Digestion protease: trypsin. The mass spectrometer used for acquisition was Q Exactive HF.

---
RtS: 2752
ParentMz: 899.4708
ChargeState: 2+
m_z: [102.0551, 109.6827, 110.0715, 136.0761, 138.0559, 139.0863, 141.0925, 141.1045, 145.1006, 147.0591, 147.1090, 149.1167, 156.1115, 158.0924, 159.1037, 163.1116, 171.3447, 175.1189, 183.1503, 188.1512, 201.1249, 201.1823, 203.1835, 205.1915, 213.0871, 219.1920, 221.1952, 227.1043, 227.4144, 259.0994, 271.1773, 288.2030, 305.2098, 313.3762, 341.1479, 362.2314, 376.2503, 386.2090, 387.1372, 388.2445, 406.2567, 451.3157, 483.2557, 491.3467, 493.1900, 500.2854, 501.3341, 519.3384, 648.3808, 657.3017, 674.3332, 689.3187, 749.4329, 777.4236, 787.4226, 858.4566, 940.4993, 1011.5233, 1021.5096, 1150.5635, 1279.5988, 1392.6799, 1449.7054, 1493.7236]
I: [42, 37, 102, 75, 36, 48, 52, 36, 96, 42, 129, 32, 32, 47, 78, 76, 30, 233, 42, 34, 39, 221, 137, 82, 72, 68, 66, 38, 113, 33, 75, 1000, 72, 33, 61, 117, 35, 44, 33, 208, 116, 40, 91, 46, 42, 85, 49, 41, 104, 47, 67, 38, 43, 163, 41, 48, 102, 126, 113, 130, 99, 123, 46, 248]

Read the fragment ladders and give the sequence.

Charge 2+ and m/z 899.4708 put the neutral mass of the precursor at 1796.927 Da.

y ions: C-terminus first, starting mass water plus a proton (19.018):
y1 175.1189: +156.1011 = R
y2 288.2030: +113.0841 = L/I
y4 500.2854: +212.0824 = maybe D + P; order not shown
y(n) 674.3332: +174.0478 = possibly S + S
y(n) 787.4226: +113.0894 = L/I
y(n) 858.4566: +71.0340 = A
y(n) 1021.5096: +163.0530 = Y
y(n) 1150.5635: +129.0539 = E
y(n) 1279.5988: +129.0353 = E
y(n) 1392.6799: +113.0811 = L/I
Step from the final y ion to the whole peptide (MH+): 405.25 = T with the terminal +304.21

Here is the b series, read from the N-terminus and starting from a proton (1.007):
b1 406.2567: +405.2494 = T with the terminal +304.21
b2 519.3384: +113.0817 = L/I
b3 648.3808: +129.0424 = E
b4 777.4236: +129.0428 = E
b5 940.4993: +163.0757 = Y
b6 1011.5233: +71.0240 = A

From these steps alone: [+304.2054]-TLEEYAL[174.0478][212.0824]LR. Any L could be I.

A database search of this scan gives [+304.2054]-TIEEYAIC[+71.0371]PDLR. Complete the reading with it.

C[+71.0371] accounts for the 174.0478 gap (calc. 174.046).
PD accounts for the 212.0824 gap (calc. 212.080).
Calculated mass 1796.929 Da; observed 1796.927 Da.

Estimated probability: 0.90
Peak identities:
102.0551: Imm-E
136.0761: Imm-Y
158.0924: y1-NH3
175.1189: y1
213.0871: internal PD
271.1773: y2-NH3
288.2030: y2
305.2098: whole tag
386.2090: y3-NH3
406.2567: b1
483.2557: y4-NH3
491.3467: a2
493.1900: internal EEYA
500.2854: y4
501.3341: b2-H2O
519.3384: b2
648.3808: b3
657.3017: y5-NH3
674.3332: y5
749.4329: a4
777.4236: b4
787.4226: y6
858.4566: y7
940.4993: b5
1011.5233: b6
1021.5096: y8
1150.5635: y9
1279.5988: y10
1392.6799: y11